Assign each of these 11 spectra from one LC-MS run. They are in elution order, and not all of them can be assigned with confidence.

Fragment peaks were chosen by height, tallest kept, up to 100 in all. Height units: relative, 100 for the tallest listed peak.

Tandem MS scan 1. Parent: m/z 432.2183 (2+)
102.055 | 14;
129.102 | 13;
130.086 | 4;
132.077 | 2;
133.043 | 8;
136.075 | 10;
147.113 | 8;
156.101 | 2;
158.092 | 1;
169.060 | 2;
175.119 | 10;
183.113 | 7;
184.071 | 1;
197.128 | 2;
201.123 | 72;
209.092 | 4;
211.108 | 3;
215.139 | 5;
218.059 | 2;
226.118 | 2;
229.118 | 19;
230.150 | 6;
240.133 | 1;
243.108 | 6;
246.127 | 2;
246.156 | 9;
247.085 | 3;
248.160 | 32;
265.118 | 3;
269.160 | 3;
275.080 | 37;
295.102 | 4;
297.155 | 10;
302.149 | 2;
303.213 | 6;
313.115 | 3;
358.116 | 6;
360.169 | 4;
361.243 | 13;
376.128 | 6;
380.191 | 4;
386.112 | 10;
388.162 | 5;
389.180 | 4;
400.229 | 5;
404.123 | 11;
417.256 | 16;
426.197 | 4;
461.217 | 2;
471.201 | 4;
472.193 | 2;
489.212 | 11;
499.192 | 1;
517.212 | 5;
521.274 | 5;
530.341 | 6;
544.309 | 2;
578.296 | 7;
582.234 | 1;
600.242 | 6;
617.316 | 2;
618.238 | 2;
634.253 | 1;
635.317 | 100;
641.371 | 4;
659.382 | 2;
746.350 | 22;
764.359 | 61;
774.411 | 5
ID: VEGGC(cam)LTK
Certainty: low, 50%
Other candidates: VEGGC(cam)ITK (low, 50%)
Mass alone cannot separate the I and L versions.
Peaks accounted for, taking the likeliest candidate: 635.317: y6, 201.123: a2, 764.359: y7, 275.080: internal GGC(cam), 248.160: y2, 746.350: y7-H2O, 229.118: b2, 102.055: imm(E), 129.102: y1-H2O, 361.243: y3, 404.123: internal EGGC(cam), 147.113: y1, 133.043: imm(C(cam)), 578.296: y5, 230.150: y2-H2O, 521.274: y4, 215.139: internal LT, 388.162: internal GGC(cam)L, 130.086: y1-NH3, 211.108: b2-H2O, 218.059: internal GC(cam), 197.128: internal LT-H2O

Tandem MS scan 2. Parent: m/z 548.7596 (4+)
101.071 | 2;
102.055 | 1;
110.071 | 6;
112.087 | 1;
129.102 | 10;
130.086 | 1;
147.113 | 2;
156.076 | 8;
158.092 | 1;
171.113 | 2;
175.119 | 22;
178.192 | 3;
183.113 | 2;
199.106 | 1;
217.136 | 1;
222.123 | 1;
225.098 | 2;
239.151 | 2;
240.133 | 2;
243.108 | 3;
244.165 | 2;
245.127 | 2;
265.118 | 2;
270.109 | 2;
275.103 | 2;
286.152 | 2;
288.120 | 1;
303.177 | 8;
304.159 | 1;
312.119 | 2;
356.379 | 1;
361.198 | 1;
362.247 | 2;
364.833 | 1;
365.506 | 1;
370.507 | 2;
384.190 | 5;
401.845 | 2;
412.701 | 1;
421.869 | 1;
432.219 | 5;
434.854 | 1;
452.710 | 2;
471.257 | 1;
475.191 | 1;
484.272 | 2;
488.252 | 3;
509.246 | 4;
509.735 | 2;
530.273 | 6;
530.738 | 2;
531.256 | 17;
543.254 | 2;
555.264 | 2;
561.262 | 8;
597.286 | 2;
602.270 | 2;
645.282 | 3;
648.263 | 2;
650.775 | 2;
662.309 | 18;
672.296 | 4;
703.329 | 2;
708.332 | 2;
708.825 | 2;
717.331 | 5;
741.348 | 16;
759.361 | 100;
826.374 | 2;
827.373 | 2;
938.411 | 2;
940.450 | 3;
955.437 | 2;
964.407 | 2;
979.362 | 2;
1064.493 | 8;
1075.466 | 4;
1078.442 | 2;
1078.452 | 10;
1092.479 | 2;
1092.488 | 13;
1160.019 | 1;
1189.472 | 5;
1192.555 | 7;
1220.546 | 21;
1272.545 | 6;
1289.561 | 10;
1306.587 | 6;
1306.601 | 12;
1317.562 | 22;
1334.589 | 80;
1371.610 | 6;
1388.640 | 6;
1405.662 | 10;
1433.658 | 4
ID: KQVDSEHMHQNVPTEEQR
Certainty: high, 99%
Other candidates: none
Modifications: none; Share of listed intensity explained: 68%
Peaks accounted for: 759.361: y6, 1334.589: b11, 175.119: y1, 1317.562: b11-NH3, 1220.546: b10, 662.309: y5, 741.348: y6-H2O, 1092.488: b9, 1405.662: a12, 1064.493: a9, 561.262: y4, 303.177: y2, 1192.555: a10, 1306.587: a11, 110.071: imm(H), 432.219: y3, 717.331: b12++, 1433.658: b12, 1075.466: b9-NH3, 645.282: y5-NH3, 243.108: internal QN, 240.133: b2-NH3, 171.113: internal PT-CO, 101.071: imm(Q), 543.254: y4-H2O, 955.437: b8, 239.151: b2-H2O, 708.825: b12-NH3++, 938.411: b8-NH3, 286.152: y2-NH3, 708.332: b12-H2O++, 412.701: b7++, 364.833: b9+++, 102.055: imm(E), 471.257: b4, 158.092: y1-NH3, 199.106: internal PT, 112.087: imm(R-NH3)

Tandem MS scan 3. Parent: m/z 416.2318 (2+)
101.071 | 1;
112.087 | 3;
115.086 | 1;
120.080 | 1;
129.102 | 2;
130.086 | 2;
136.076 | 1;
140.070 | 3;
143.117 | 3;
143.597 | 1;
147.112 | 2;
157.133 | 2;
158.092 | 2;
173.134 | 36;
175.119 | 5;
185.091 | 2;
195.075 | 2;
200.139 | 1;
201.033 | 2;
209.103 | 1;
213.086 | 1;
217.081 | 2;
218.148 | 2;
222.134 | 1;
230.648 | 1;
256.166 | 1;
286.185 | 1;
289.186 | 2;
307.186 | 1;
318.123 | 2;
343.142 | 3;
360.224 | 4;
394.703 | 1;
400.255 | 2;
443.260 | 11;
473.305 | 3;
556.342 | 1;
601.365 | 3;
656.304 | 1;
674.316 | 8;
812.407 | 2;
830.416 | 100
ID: ETGALAAAK
Certainty: fairly high, 90%
Other candidates: none
Modifications: none; Share of listed intensity explained: 10%
Peaks accounted for: 360.224: y4, 473.305: y5, 601.365: y7, 289.186: y3, 218.148: y2, 147.112: y1, 129.102: y1-H2O, 130.086: y1-NH3, 200.139: y2-H2O, 213.086: b2-H2O

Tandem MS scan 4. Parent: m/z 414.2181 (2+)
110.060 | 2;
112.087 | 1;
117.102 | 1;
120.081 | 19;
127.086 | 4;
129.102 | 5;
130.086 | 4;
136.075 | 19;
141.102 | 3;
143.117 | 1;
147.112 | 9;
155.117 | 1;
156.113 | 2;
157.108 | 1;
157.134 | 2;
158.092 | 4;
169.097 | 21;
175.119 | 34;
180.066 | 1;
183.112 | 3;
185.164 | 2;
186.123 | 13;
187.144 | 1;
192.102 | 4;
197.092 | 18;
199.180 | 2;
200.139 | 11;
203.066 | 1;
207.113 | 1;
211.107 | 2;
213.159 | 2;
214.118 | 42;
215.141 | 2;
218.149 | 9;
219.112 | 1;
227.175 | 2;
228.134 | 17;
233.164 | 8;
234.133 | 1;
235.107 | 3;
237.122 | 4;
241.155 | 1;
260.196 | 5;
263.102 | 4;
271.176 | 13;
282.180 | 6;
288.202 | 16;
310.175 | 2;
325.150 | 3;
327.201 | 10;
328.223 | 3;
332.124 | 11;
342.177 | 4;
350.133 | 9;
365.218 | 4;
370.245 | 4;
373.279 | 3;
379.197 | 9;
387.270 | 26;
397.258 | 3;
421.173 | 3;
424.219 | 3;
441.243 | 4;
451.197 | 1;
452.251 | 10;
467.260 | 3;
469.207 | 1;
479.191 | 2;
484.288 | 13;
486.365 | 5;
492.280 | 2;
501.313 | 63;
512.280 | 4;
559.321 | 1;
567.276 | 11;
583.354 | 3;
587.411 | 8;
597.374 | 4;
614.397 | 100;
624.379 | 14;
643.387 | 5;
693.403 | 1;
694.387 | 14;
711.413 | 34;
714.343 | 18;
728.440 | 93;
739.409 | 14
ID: IFDSFAK
Certainty: fairly high, 90%
Other candidates: none
Modifications: none; Share of listed intensity explained: 13%
Peaks accounted for: 120.081: imm(F), 714.343: y6, 567.276: y5, 200.139: y2-H2O, 452.251: y4, 218.149: y2, 147.112: y1, 233.164: a2, 129.102: y1-H2O, 365.218: y3, 130.086: y1-NH3

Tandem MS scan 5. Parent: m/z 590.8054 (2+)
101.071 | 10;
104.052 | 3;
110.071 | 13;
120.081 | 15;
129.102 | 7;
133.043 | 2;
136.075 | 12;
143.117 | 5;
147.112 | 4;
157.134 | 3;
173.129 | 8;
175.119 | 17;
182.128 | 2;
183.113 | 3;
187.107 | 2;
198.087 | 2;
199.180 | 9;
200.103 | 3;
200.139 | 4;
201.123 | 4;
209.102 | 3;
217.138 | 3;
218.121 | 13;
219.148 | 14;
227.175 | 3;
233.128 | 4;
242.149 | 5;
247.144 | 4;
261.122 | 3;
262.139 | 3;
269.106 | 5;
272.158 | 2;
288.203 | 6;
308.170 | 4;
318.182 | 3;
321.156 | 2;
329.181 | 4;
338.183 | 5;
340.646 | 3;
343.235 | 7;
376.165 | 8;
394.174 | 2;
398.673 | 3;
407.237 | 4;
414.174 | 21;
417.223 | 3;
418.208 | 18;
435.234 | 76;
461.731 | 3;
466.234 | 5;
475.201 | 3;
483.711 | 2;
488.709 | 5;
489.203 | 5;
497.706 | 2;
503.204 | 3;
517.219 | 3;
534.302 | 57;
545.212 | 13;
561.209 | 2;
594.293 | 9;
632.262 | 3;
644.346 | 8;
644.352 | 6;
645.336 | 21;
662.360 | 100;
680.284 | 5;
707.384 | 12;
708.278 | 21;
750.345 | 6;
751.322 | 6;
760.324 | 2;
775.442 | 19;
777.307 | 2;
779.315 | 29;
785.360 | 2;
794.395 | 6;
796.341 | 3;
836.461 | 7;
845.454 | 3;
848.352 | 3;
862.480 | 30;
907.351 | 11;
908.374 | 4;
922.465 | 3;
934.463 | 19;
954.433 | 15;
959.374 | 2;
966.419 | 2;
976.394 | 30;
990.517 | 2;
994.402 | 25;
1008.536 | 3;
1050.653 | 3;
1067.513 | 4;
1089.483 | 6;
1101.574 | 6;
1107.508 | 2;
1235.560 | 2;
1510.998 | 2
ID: ILC(cam)SIQGFKD
Certainty: fairly high, 90%
Other candidates: none
Modifications: carbamidomethylation on C3; Share of listed intensity explained: 10%
Peaks accounted for: 954.433: y8, 120.081: imm(F), 707.384: y6, 101.071: imm(Q), 594.293: y5, 199.180: a2, 794.395: y7, 466.234: y4, 1067.513: y9, 262.139: y2, 227.175: b2, 133.043: imm(C(cam))
Further peaks fit a co-eluting peptide: FEHMYAQSLQVPYR/3 at m/z 590.29, with 175.119: y1, 338.183: y2, 414.174: b3, 435.234: y3, 534.302: y4, 662.360: y5, 708.278: b5, 775.442: y6, 779.315: b6, 862.480: y7, 994.402: b8

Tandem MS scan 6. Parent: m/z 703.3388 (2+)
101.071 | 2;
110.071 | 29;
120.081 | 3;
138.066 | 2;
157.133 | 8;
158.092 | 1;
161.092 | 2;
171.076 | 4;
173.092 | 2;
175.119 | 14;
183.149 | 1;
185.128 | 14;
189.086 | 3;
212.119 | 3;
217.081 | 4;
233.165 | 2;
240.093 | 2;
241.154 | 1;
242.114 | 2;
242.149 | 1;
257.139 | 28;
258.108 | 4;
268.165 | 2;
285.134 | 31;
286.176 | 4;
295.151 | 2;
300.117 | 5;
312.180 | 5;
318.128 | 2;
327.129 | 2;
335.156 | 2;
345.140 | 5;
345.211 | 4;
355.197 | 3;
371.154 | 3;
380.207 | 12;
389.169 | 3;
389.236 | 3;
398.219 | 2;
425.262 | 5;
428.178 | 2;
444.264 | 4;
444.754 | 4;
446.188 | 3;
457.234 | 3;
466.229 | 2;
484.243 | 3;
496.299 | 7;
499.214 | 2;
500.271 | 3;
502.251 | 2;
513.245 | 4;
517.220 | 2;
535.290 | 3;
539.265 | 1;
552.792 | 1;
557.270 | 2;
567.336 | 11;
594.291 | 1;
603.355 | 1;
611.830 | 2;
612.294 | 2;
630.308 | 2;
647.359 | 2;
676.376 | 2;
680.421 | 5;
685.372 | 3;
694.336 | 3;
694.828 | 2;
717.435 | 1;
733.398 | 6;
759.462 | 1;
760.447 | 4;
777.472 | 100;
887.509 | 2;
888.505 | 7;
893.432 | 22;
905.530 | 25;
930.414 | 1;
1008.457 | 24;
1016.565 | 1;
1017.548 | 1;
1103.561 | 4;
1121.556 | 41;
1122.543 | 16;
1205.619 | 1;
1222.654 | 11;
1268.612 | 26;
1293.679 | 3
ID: HFLDC(cam)GSIMAVR
Certainty: high, 99%
Other candidates: none
Modifications: carbamidomethylation on C5; Share of listed intensity explained: 35%
Peaks accounted for: 285.134: b2, 110.071: imm(H), 257.139: a2, 1268.612: y11, 1008.457: y9, 893.432: y8, 175.119: y1, 380.207: b3-H2O, 733.398: y7, 513.245: b4, 694.336: p-H2O++, 120.081: imm(F), 694.828: p-NH3++, 398.219: b3, 676.376: y6, 158.092: y1-NH3, 930.414: b8

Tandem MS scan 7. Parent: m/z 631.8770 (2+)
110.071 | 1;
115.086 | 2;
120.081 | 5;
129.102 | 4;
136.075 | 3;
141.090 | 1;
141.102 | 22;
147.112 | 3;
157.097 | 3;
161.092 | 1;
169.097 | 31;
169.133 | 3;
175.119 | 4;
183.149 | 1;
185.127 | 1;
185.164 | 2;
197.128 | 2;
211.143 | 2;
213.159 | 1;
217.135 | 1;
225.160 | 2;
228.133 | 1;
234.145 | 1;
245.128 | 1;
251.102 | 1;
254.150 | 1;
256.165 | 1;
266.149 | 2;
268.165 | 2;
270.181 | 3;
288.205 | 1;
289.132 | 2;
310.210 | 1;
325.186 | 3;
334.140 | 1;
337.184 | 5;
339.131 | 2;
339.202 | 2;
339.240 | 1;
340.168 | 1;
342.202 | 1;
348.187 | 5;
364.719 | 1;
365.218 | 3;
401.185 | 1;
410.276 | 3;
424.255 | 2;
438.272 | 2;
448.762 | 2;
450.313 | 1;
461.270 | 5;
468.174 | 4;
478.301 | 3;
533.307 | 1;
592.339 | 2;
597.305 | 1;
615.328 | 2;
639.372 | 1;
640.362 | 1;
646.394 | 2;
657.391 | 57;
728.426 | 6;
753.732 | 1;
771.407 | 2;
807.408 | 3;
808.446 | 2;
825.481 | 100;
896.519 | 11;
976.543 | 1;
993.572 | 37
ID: VGLPAPAPVINSK
Certainty: high, 99%
Other candidates: none
Modifications: none; Share of listed intensity explained: 84%
Peaks accounted for: 825.481: y8, 657.391: y6, 993.572: y10, 169.097: internal PA, 141.102: internal PA-CO, 896.519: y9, 728.426: y7, 348.187: y3, 461.270: y4, 337.184: internal PAPA, 129.102: a2, 410.276: a5, 157.097: b2, 365.218: internal PAPV, 270.181: b3, 478.301: internal PAPVI, 169.133: internal PV-CO, 147.112: y1, 185.164: internal VI-CO, 197.128: internal PV, 438.272: b5, 268.165: internal GLP, 266.149: internal PAP, 448.762: y9++, 424.255: internal PVIN, 211.143: internal LP, 339.202: internal GLPA, 310.210: internal PVI, 213.159: internal VI, 533.307: internal PAPAPV, 364.719: y7++, 640.362: y6-NH3, 234.145: y2, 183.149: internal LP-CO, 976.543: y10-NH3, 228.133: internal IN

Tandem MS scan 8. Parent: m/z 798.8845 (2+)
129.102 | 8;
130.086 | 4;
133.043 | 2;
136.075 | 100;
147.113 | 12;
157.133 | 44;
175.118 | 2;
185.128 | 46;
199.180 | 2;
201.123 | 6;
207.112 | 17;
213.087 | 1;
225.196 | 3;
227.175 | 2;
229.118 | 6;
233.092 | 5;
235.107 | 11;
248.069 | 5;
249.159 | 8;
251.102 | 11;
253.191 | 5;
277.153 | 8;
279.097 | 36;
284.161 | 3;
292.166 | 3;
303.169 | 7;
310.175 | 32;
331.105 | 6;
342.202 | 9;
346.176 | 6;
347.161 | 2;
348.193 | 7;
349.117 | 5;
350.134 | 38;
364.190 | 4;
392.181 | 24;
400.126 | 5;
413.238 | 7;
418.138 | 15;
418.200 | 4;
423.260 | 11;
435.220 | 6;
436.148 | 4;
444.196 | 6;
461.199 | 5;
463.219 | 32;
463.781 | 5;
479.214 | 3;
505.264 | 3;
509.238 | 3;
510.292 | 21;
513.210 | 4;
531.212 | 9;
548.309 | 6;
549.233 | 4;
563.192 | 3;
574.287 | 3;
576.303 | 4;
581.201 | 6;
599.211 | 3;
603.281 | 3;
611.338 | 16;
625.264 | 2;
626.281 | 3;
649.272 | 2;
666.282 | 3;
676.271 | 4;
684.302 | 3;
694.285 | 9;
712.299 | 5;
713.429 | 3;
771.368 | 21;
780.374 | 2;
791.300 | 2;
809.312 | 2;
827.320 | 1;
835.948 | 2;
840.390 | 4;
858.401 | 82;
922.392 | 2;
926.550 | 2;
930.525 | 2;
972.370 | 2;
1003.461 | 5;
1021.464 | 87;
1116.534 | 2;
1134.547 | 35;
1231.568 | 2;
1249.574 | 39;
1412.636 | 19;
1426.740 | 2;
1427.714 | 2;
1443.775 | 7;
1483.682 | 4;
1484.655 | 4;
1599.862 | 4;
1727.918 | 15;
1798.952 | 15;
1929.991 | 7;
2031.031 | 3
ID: LAYDLYSC(cam)TSIYK
Certainty: high, 99%
Other candidates: none
Modifications: carbamidomethylation on C8; Share of listed intensity explained: 78%
Peaks accounted for: 136.075: imm(Y), 1021.464: y8, 858.401: y7, 185.128: b2, 157.133: a2, 1249.574: y10, 350.134: internal AYD, 279.097: internal YD, 1134.547: y9, 310.175: y2, 463.219: b4, 392.181: internal YDL, 771.368: y6, 510.292: y4, 1412.636: y11, 207.112: internal AY-CO, 611.338: y5, 147.113: y1, 235.107: internal AY, 251.102: internal YS, 423.260: y3, 249.159: internal LY-CO, 129.102: y1-H2O, 277.153: internal LY, 348.193: b3, 435.220: a4, 331.105: internal SC(cam)T-H2O, 548.309: a5, 201.123: internal SI, 229.118: internal DL, 349.117: internal SC(cam)T, 1003.461: y8-H2O, 248.069: internal SC(cam), 233.092: internal YS-H2O, 130.086: y1-NH3, 436.148: internal SC(cam)TS, 1483.682: y12, 840.390: y7-H2O, 576.303: b5, 292.166: y2-H2O, 479.214: internal DLYS, 133.043: imm(C(cam)), 1231.568: y10-H2O, 1116.534: y9-H2O

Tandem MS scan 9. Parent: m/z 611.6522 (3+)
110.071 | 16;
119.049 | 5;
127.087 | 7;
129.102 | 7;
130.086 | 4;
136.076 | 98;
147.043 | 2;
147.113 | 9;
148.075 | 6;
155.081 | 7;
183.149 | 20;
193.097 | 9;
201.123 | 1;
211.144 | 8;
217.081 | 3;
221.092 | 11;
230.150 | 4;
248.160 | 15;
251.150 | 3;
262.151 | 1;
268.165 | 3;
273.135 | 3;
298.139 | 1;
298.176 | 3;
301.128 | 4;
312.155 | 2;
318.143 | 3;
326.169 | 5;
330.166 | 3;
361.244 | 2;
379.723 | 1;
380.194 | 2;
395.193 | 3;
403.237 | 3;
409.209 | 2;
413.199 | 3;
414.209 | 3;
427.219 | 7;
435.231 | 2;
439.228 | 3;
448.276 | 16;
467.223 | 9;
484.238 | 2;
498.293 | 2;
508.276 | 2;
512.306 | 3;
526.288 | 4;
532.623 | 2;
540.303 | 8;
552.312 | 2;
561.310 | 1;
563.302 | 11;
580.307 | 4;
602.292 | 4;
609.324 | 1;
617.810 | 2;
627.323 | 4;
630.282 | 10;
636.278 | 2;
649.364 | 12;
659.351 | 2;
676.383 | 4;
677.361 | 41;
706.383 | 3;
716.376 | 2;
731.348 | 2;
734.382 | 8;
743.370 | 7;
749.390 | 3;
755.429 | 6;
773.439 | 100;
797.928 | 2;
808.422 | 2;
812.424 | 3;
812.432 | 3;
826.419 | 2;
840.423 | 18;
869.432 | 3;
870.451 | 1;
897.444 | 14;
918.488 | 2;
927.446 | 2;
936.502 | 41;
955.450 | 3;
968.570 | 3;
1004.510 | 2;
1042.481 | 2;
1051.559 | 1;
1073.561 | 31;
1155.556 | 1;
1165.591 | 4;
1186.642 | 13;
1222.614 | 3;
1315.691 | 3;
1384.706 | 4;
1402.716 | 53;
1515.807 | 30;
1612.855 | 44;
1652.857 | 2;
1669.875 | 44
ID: YGPLSELHYPIDSLTK
Certainty: high, 99%
Other candidates: none
Modifications: none; Share of listed intensity explained: 82%
Peaks accounted for: 773.439: y7, 136.076: imm(Y), 1402.716: y12, 1612.855: y14, 1669.875: y15, 936.502: y8, 677.361: internal PLSELH, 1073.561: y9, 1515.807: y13, 183.149: internal PL-CO, 448.276: y4, 110.071: imm(H), 248.160: y2, 897.444: b8, 1186.642: y10, 563.302: y5, 221.092: b2, 147.113: y1, 193.097: a2, 467.223: internal SELH, 540.303: internal PLSEL, 211.144: internal PL, 155.081: internal GP, 427.219: internal PLSE, 127.087: internal GP-CO, 129.102: y1-H2O, 755.429: y7-H2O, 326.169: internal PID, 301.128: internal HY, 130.086: y1-NH3, 526.288: internal PIDSL, 676.383: y6, 230.150: y2-H2O, 1384.706: y12-H2O, 330.166: internal LSE, 251.150: internal LH, 1315.691: y11, 413.199: internal PIDS, 268.165: internal GPL, 273.135: internal HY-CO, 318.143: b3, 217.081: internal SE, 298.176: internal PLS, 1652.857: y15-NH3, 312.155: internal LSE-H2O, 918.488: y8-H2O, 361.244: y3, 797.928: y14-H2O++, 380.194: internal ELH, 201.123: internal LS

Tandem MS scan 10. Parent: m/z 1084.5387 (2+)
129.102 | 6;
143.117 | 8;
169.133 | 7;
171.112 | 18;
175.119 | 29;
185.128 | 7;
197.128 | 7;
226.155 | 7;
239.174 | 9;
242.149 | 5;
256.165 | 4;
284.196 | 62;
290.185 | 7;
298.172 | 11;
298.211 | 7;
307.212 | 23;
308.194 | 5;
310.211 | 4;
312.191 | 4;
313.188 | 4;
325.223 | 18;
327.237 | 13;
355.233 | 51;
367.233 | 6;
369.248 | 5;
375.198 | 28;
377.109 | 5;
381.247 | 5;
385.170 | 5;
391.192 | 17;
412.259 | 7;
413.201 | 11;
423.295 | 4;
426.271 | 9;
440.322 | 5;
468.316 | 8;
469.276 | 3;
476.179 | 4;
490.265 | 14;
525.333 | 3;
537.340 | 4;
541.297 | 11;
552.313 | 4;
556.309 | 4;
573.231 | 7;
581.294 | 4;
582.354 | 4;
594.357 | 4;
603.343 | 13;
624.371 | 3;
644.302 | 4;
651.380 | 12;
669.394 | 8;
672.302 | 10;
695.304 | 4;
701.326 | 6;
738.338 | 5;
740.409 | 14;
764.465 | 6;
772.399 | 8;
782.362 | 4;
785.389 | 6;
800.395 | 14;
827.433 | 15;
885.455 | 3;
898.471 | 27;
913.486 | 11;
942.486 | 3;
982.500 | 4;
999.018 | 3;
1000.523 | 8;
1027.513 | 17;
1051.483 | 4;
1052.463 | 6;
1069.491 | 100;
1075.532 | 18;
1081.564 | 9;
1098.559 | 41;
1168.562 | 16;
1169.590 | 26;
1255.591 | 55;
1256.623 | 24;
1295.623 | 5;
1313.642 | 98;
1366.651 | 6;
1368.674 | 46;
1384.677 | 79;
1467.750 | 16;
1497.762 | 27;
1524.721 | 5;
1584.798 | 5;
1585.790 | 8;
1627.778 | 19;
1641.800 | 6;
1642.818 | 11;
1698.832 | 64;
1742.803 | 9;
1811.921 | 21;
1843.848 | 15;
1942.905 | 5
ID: KPVTDC(cam)VISVPSFFTDAER
Certainty: high, 99%
Other candidates: none
Modifications: carbamidomethylation on C6; Share of listed intensity explained: 37%
Peaks accounted for: 1069.491: y9, 1255.591: y11, 1368.674: y12, 175.119: y1, 375.198: y3, 307.212: b3-H2O, 1627.778: y14, 1075.532: p-H2O++, 325.223: b3, 1168.562: y10, 1467.750: y13, 1843.848: y16, 800.395: b7, 913.486: b8, 541.297: b5, 413.201: internal PVTD, 672.302: internal PVTDC(cam)V, 1081.564: b10-H2O, 426.271: b4, 1742.803: y15, 772.399: a7, 573.231: internal PVTDC(cam), 226.155: b2, 701.326: b6, 1052.463: y9-NH3, 308.194: b3-NH3, 738.338: y6, 377.109: internal TDC(cam), 1942.905: y17, 476.179: internal VTDC(cam), 1051.483: y9-H2O, 982.500: b9-H2O, 695.304: internal PSFFTD
Further peaks fit a co-eluting peptide: AVLALGGSLAGSAAEASHLVTDR/2 at m/z 1083.58, with 171.112: b2, 284.196: b3, 355.233: b4, 391.192: y3, 468.316: b5, 490.265: y4, 603.343: y5, 669.394: b8, 740.409: y6, 827.433: y7, 898.471: y8, 1027.513: y9, 1098.559: y10, 1169.590: y11, 1256.623: y12, 1313.642: y13, 1384.677: y14, 1497.762: y15, 1584.798: y16, 1698.832: y18, 1811.921: y19

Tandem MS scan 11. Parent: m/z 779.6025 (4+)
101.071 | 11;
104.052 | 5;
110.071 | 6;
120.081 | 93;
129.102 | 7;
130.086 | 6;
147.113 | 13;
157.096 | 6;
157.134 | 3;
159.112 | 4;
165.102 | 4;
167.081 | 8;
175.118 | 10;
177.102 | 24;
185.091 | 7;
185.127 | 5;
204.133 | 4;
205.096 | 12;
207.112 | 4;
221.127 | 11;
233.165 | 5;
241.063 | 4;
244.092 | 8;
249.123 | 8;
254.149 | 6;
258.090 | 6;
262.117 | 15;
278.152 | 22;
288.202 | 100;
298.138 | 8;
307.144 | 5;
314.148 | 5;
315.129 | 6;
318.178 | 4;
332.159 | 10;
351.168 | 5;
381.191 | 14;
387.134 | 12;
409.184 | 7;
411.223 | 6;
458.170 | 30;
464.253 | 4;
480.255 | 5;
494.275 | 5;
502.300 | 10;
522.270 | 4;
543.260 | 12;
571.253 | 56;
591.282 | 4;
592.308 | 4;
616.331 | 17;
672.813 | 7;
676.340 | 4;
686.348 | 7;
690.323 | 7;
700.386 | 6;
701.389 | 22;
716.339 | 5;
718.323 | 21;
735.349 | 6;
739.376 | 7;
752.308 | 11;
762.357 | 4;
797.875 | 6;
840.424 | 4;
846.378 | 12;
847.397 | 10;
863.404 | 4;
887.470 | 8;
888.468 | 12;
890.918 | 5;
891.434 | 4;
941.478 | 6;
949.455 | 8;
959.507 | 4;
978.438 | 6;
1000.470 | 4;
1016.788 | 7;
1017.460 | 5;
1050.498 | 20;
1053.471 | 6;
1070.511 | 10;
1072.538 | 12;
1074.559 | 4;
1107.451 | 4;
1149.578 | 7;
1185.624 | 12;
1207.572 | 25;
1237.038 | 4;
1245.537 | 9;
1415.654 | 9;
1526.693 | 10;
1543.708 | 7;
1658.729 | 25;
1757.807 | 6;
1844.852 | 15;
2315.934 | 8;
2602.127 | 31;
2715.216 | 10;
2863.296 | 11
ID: GFGFITFEDEQSVDQAVNMHFHDIM(ox)GK
Certainty: high, 99%
Other candidates: none
Modifications: oxidation on M25; Share of listed intensity explained: 33%
Peaks accounted for: 120.081: imm(F), 1658.729: y14, 177.102: a2, 262.117: b3, 1844.852: y16, 381.191: a4, 147.113: y1, 846.378: b22+++, 205.096: b2, 101.071: imm(Q), 1526.693: y13-NH3, 1245.537: y10, 1415.654: y12, 1543.708: y13, 409.184: b4, 129.102: y1-H2O, 672.813: y11++, 130.086: y1-NH3, 1757.807: y15, 315.129: internal DQA, 110.071: imm(H), 978.438: y17-NH3++, 494.275: a5, 351.168: y3, 716.339: y6, 104.052: imm(M), 522.270: b5, 863.404: y7, 204.133: y2, 318.178: internal GFI, 464.253: y4, 1000.470: y8

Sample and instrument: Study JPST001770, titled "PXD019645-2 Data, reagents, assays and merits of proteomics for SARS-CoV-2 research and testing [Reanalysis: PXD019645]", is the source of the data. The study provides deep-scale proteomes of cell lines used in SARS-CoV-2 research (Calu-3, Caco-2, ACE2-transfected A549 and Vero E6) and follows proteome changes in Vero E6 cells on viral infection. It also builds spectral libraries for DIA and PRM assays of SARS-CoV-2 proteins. Proteins were subjected to digestion with trypsin. Data were collected on Orbitrap Fusion Lumos.